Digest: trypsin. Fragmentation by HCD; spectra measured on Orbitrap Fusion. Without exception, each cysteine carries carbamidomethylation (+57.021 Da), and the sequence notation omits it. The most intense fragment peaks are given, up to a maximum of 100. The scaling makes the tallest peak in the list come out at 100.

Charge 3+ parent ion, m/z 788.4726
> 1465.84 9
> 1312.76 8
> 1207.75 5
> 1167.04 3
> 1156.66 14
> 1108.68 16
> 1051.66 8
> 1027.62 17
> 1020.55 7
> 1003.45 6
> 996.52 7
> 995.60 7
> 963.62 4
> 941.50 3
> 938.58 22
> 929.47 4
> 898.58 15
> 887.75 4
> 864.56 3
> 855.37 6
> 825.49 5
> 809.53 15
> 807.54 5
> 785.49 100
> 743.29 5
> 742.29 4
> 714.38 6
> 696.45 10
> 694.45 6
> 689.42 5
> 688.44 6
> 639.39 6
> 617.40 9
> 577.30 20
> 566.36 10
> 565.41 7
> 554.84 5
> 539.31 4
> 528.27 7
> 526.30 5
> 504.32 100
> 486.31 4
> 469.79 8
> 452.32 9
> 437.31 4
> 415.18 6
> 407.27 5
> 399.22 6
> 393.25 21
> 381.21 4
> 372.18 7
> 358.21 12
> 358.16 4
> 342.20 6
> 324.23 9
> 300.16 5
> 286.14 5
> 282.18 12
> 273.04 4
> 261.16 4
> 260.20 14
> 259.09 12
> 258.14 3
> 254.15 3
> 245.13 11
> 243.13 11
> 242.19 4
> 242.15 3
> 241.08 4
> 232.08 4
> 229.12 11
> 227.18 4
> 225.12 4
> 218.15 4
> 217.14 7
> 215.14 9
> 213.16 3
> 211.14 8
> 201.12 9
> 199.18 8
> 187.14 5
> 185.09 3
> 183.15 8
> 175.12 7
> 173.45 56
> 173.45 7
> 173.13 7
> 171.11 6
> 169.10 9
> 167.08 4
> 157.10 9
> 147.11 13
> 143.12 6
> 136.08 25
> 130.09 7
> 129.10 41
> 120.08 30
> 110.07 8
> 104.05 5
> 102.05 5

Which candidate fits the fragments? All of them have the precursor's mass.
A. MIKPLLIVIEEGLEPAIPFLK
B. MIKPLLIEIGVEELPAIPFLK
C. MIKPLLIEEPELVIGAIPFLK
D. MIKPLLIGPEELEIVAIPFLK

B fits best. Counting the matched b and y ions gives 12 for A, 21 for B, 11 for C and 10 for D.

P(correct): 99%
Labelled peaks:
y4	504.32
y7	785.49
y1-18	129.10
imm F	120.08
b8	938.58
y7^2	393.25
y9	1027.62
b10	1108.68
b7	809.53
y8	898.58
y10	1156.66
y2	260.20
y1	147.11
internal LPA	282.18
internal IPF	358.21
internal EE	259.09
internal VE	229.12
internal PF	245.13
internal IE	243.13
b6	696.45
internal PLLIE	566.36
internal IKPL	452.32
internal PA	169.10
y5	617.40
internal PLL	324.23
internal VE-28	201.12
internal IE-28	215.14
internal GV	157.10
b13	1465.84
b9	1051.66
internal PL	211.14
y12	1312.76
internal PL-28	183.15
internal LL-28	199.18
b8^2	469.79
y1-17	130.09
a2	217.14
internal EEL	372.18
y6	688.44
internal GVEE	415.18
internal PAIPFL	639.39
internal EIGV	399.22
internal IG-28	143.12
internal IG	171.11
internal EIG	300.16
internal PAIPF	526.30
y3	407.27
imm E	102.05
b11	1207.75
b10^2	554.84
imm M	104.05
internal GVE	286.14
internal VEE	358.16
internal FL	261.16
y2-18	242.19
internal LL	227.18
internal EE-18	241.08
internal PLLI	437.31
internal IE-18	225.12
y4-18	486.31